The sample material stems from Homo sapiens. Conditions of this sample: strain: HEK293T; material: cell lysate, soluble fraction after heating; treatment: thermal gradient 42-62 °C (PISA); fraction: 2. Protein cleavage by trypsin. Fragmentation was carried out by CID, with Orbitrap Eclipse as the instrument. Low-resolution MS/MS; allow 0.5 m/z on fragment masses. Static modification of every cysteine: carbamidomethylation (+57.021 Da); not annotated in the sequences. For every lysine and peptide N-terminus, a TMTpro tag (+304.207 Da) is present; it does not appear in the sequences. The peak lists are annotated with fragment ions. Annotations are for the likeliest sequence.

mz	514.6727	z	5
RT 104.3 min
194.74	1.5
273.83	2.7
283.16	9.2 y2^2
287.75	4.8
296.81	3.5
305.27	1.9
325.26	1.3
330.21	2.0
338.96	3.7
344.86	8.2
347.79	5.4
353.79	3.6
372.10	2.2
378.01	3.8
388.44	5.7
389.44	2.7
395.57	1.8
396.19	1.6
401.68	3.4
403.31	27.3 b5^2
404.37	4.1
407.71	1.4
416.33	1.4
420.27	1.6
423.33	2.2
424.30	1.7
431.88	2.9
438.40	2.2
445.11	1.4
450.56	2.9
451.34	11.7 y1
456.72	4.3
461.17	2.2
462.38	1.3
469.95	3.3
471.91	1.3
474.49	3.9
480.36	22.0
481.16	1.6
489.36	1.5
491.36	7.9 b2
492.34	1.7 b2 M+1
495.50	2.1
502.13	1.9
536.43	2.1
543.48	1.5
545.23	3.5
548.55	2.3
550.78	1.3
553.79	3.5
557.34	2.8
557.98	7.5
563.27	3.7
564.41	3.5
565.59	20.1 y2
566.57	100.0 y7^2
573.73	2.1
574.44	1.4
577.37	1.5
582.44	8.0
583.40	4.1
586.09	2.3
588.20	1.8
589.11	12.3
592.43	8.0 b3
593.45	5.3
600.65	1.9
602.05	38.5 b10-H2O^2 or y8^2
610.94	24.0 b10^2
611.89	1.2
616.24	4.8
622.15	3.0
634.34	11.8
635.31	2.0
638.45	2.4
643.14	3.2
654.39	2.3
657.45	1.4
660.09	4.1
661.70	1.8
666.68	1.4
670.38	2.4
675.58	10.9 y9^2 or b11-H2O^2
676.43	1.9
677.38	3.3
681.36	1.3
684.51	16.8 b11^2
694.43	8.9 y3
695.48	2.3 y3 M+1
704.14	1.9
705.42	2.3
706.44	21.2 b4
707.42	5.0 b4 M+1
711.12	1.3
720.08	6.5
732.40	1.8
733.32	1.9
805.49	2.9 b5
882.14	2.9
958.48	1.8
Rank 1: DATNVGDEGGFAPNILENK
Estimated confidence: 99%
Not ruled out: nothing close
Modifications: only the fixed ones
Chemical formula: C99[13C]14H179N25[15N]4O38
Theoretical neutral mass: 2568.3317 Da
Mass error: -1.8 ppm
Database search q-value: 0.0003
Species: Homo sapiens
Precursor neutral mass: 2568.327 Da